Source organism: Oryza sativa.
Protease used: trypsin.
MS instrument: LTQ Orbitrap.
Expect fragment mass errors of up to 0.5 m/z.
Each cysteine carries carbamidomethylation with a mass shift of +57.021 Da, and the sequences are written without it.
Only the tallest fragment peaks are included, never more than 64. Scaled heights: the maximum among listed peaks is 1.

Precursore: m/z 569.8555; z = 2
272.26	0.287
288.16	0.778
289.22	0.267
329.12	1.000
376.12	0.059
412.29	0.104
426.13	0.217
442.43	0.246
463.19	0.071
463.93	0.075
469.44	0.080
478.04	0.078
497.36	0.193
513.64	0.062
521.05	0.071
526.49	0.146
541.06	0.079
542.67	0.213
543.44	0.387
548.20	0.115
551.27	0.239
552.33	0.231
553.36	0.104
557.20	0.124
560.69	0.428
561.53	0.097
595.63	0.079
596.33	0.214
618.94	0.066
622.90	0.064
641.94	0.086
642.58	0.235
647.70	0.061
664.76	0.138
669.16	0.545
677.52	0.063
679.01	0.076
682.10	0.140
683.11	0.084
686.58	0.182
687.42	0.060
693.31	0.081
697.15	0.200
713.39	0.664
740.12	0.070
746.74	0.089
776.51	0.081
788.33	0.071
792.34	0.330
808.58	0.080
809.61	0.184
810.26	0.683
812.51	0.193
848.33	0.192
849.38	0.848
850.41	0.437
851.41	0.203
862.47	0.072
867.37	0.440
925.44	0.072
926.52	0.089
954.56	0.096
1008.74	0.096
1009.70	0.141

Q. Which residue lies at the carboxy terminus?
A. It is arginine (R).

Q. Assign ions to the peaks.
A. 272.26: y2 +PR; 329.12: y3 +G; 543.44: y5 +TL; 642.58: y6 +V; 713.39: y7 +A; 812.51: y8 +V; 954.56: y10 +AA; 478.04: y10++; 426.13: b5; 497.36: b6 +A; 596.33: b7 +V; 810.26: b9 +TL; 867.37: b10 +G; 849.38: b10-H2O; 442.43: y4 or y9++; 560.69: parent-H2O++; 850.41: b10-H2O M+1

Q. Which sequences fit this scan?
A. LAAAVAVTLGPR
Assignment confidence: 99%

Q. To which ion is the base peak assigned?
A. The signal at m/z 329.12 corresponds to y3, namely the last 3 residues (GPR), charge 1+.

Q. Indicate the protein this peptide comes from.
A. 60 kDa chaperonin alpha subunit (LOC_Os03g64210, Q7X9A7), residues 64 to 75; the same sequence is also encoded elsewhere (other genes: 2).

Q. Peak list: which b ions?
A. b5, b6, b7, b9 and b10.